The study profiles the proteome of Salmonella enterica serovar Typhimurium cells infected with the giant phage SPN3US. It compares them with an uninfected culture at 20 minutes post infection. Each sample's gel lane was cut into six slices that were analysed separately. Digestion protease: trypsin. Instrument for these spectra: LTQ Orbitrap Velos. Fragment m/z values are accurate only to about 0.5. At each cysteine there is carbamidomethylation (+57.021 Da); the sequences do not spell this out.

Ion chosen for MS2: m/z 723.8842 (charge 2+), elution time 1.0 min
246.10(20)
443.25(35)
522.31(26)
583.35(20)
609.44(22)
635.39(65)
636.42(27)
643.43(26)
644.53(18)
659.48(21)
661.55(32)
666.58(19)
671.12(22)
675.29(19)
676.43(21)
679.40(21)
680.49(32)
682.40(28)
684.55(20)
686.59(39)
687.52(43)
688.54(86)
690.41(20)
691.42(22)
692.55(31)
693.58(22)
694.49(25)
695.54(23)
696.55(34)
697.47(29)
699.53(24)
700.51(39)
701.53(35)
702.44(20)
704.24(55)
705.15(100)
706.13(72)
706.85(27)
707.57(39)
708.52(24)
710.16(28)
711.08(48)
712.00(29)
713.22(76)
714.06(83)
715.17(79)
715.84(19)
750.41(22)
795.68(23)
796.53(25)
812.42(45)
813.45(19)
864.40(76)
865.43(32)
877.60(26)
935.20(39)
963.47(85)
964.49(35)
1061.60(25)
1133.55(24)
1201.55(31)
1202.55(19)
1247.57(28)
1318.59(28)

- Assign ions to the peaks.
  246.10,y2+
522.31,y4+
583.35,b6+
635.39,y5+
636.42,y5+ iso1
679.40,b7-H2O+
750.41,y6+
812.42,b8+
813.45,b8+ iso1
864.40,y7+
865.43,y7+ iso1
963.47,y8+
964.49,y8+ iso1
1133.55,y10+
1201.55,b11+
1202.55,b11+ iso1
1247.57,y11+
1318.59,y12+

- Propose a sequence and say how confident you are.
  KANGLVNDIFEAR
Estimated confidence: very high, 99%
Close rivals: none in contention

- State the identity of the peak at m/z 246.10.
  It is y2+ at m/z 246.10: the last 2 residues (AR), charge 1+.